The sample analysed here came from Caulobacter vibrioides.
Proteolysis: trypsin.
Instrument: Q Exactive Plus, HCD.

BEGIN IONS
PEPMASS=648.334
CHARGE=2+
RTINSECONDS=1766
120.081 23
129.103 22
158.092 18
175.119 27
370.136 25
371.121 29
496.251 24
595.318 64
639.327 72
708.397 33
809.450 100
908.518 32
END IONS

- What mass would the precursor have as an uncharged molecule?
  Multiplying (m/z − 1.00728) by 2 gives a neutral mass of 1294.653 Da.

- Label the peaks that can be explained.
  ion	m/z
a2	158.09
y1	175.12
b4-H2O	370.14
b4-NH3	371.12
y4	496.25
y5	595.32
parent-H2O 2+	639.33
y6	708.40
y7	809.45
y8	908.52

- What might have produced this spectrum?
  1. QGSDVTLVAYSR (confident)